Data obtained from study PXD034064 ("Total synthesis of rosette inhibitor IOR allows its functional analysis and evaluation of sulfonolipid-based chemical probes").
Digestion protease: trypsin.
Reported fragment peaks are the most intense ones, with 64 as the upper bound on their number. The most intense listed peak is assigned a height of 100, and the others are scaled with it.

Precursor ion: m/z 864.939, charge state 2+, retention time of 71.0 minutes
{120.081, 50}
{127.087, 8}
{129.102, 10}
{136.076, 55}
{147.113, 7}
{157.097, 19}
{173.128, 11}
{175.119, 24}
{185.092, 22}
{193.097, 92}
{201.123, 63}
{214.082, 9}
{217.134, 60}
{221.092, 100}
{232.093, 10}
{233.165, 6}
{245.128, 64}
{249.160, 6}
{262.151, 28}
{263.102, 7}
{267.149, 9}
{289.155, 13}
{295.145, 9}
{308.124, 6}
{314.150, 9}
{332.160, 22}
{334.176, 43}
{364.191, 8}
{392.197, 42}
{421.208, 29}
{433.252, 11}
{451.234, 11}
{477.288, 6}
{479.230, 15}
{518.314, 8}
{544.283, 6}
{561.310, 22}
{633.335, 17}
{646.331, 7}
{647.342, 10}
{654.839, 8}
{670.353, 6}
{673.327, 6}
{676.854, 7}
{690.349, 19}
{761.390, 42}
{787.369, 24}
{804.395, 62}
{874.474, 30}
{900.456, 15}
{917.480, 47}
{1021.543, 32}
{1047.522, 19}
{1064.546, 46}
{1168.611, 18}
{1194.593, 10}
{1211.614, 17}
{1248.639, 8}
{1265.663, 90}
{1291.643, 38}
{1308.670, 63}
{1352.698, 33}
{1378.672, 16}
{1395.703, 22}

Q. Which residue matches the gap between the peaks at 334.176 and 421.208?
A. Here the gap is 87.032, a match for serine (S) with its residue mass of 87.032.

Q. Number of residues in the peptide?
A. Number of residues: 14.

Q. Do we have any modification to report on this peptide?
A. Yes. What should be reported: carbamylation on K12.

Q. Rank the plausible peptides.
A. GYISPFFINEQK(carb)SR (prob. 90%)

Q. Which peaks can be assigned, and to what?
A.
mz,ion
120.081,F immonium
136.076,Y immonium
157.097,internal SP-CO
173.128,internal IS-CO
175.119,y1
185.092,internal SP
193.097,a2
201.123,internal IS
217.134,internal PF-CO
221.092,b2
245.128,internal PF
262.151,y2
267.149,internal FF-CO
295.145,internal FF
314.150,internal SPF-H2O
332.160,internal SPF
334.176,b3
392.197,internal PFF
421.208,b4
433.252,y3
479.230,internal SPFF
544.283,y4-NH3
561.310,y4
646.331,y10-NH3++
654.839,y10++
673.327,y5-NH3
690.349,y5
787.369,y6-NH3
804.395,y6
900.456,y7-NH3
917.480,y7
1047.522,y8-NH3
1064.546,y8
1194.593,y9-NH3
1211.614,y9
1291.643,y10-NH3
1308.670,y10
1378.672,y11-NH3
1395.703,y11

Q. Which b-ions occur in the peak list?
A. b2, b3 and b4.